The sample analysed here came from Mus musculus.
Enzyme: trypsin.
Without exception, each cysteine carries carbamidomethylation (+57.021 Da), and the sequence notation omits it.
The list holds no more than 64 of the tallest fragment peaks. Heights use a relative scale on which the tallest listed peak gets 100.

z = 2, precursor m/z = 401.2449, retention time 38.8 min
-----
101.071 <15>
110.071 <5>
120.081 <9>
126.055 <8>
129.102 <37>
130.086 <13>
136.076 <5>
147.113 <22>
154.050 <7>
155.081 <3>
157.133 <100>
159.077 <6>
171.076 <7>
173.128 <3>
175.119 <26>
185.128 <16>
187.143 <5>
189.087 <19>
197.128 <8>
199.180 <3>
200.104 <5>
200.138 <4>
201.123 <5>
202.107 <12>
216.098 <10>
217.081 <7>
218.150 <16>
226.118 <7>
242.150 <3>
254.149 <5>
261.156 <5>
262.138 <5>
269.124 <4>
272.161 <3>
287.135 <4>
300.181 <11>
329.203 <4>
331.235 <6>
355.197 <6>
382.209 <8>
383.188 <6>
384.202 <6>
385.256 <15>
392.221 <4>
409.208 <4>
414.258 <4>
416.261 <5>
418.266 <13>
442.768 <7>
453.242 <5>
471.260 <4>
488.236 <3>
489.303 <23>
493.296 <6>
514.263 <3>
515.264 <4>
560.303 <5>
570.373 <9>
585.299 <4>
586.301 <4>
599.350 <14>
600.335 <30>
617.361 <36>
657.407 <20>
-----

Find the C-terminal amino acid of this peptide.
That is lysine (K).

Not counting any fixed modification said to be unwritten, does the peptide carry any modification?
No, there is none to report.

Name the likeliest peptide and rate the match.
AIQASLAK - 0.99

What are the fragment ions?
147.11,y1
218.15,y2
331.24,y3
418.27,y4
489.30,y5
617.36,y6
185.13,b2
471.26,b5
129.10,y1-H2O
130.09,y1-NH3
200.14,y2-H2O
201.12,y2-NH3
599.35,y6-H2O
600.34,y6-NH3
300.18,y6-H2O++
453.24,b5-H2O
157.13,a2
159.08,int(AS)
200.10,int(QA)
242.15,int(IQ)
254.15,int(ASL-H2O)
269.12,int(QAS-H2O)
272.16,int(ASL)
287.14,int(QAS)
101.07,imm. Q

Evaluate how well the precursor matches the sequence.
Referenced to the computed m/z of 401.2451, the error is -0.4 ppm.

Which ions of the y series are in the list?
y1, y2, y3, y4, y5 and y6.

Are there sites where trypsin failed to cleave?
No site was missed.